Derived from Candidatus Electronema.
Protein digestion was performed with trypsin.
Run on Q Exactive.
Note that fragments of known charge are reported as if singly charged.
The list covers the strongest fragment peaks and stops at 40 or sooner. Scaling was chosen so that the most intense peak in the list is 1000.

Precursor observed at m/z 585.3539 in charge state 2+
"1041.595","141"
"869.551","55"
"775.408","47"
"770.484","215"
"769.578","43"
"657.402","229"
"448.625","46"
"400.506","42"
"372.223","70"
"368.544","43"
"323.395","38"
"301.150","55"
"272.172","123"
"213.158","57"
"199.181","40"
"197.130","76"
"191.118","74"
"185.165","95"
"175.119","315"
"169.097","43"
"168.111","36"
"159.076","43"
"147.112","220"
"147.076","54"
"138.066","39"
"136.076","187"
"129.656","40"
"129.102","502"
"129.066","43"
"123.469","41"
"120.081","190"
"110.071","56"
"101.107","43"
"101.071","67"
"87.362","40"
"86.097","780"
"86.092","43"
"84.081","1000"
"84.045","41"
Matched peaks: 175.119 [y1 +R]; 657.402 [y6]; 770.484 [y7 +L]; 869.551 [y8 +V]; 1041.595 [y10 +GD]; 301.150 [b3 +KGD]; 168.111 [b2-H2O]; 169.097 [b2-NH3]; 101.107 [a1]; 84.081 [immonium K-NH3]; 86.097 [immonium L/I]
Possible sequences:
* KGDVLNAVVVR: 0.99
Modified residues: none
Calculated monoisotopic mass: 1168.6928 Da
Mass error: +0.4 ppm
Bonds covered: 5 of 10
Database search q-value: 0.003
Precursor neutral mass: 1168.693 Da